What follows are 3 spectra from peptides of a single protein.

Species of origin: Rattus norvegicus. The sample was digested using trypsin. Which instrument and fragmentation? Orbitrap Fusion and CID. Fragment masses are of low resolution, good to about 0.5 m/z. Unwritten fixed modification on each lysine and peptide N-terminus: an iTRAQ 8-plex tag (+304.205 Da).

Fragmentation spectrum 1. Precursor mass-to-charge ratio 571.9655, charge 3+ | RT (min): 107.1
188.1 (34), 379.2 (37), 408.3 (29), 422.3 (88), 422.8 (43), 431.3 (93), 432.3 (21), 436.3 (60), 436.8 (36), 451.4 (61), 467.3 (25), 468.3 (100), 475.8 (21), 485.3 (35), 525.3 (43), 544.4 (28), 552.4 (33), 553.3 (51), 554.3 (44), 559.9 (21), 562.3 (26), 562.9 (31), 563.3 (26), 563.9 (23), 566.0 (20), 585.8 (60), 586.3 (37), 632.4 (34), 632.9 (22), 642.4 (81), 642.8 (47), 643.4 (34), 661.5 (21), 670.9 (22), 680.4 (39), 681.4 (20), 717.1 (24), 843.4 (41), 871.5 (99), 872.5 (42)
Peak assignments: 431.3 = y4, 432.3 = y4 13C, 436.3 = y8++, 544.4 = y5, 585.8 = b7++, 642.4 = b8++, 670.9 = b9++, 680.4 = b3, 681.4 = b3 13C, 843.4 = b4, 871.5 = y8, 872.5 = y8 13C
Candidates, best first:
  FNNYPMVLGAQR (0.99)

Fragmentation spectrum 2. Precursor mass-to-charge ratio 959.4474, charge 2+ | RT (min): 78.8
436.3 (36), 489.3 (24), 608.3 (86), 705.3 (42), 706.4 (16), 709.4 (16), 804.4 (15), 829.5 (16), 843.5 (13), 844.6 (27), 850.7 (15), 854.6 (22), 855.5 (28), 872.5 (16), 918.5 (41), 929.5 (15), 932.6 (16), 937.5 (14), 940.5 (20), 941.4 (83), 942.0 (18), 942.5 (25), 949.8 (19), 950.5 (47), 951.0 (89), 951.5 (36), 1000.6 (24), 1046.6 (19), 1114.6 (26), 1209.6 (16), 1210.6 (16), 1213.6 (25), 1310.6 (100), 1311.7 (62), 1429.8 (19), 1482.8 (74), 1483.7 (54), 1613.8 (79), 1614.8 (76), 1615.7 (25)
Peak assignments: 436.3 = b1, 489.3 = y4, 608.3 = b3, 705.3 = y6, 706.4 = y6 13C, 709.4 = b4, 804.4 = y7, 844.6 = a5, 854.6 = b5-H2O, 855.5 = b5-NH3, 872.5 = b5, 918.5 = y8, 950.5 = p-H2O++, 1000.6 = b6, 1046.6 = y9, 1114.6 = b7, 1209.6 = y10, 1213.6 = b8, 1310.6 = y11, 1311.7 = y11 13C, 1429.8 = b10, 1482.8 = y13, 1483.7 = y13 13C
Candidates, best first:
  MGDTYQNVSENAER (0.99)

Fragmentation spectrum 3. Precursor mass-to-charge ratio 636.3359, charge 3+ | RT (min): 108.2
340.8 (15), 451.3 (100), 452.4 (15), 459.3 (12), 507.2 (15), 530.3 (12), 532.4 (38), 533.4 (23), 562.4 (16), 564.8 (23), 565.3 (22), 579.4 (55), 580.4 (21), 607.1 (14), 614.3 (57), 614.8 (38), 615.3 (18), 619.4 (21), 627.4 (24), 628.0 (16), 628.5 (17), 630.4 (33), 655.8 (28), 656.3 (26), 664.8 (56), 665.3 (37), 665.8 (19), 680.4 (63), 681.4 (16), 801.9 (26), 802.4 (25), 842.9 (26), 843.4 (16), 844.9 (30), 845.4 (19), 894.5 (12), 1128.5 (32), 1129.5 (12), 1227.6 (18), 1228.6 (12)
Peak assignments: 340.8 = y3++, 451.3 = y1, 452.4 = y1 13C, 507.2 = b5++, 564.8 = b6++, 579.4 = y2, 580.4 = y2 13C, 614.3 = b7++, 630.4 = p-H2O+++, 655.8 = b8-H2O++, 664.8 = b8++, 680.4 = y3, 681.4 = y3 13C, 894.5 = y5, 1128.5 = b6, 1129.5 = b6 13C, 1227.6 = b7, 1228.6 = b7 13C
Candidates, best first:
  MYWEVDVTQK (0.99)

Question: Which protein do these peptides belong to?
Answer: E3 ubiquitin-protein ligase TRIM21 (Trim21, D4ACF2).

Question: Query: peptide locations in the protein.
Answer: MGDTYQNVSENAER (324-337), FNNYPMVLGAQR (338-349), MYWEVDVTQK (355-364).

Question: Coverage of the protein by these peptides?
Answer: 36 of 480 residues, which is 8%.